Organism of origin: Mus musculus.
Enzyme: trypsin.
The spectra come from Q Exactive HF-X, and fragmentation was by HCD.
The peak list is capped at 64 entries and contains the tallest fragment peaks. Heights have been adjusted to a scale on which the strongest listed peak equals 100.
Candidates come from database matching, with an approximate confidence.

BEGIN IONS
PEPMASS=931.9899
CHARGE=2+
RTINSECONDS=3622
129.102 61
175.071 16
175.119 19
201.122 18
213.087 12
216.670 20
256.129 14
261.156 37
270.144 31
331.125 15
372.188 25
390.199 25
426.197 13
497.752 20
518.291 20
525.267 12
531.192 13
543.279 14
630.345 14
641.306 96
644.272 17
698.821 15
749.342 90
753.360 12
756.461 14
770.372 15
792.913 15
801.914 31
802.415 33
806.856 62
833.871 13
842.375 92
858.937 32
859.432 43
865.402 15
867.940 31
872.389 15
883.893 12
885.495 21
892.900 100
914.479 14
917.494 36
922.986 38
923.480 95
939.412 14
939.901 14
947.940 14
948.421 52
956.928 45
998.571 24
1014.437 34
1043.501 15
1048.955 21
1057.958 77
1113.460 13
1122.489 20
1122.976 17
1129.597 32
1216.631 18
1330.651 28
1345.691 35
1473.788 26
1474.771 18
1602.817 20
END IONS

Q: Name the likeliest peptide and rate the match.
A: LIRLMEEIMSEKENK
Assignment confidence: 0.99
Other candidates: n/a

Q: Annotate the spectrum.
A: 129.102 y1-H2O | 261.156 y2 | 372.188 y3-H2O | 390.199 y3 | 518.291 y4 | 792.913 b13-H2O²⁺ | 801.914 b13²⁺ | 802.415 b13²⁺+i | 858.937 b14²⁺ | 859.432 b14²⁺+i | 865.402 y7 | 885.495 b7 | 922.986 parent-H2O²⁺ | 923.480 parent-NH3²⁺ | 998.571 b8 | 1129.597 b9 | 1216.631 b10 | 1345.691 b11 | 1473.788 b12 | 1602.817 b13

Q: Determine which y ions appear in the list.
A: y2, y3, y4 and y7.

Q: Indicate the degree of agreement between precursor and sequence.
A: Theoretical m/z 931.9894; mass error +0.6 ppm.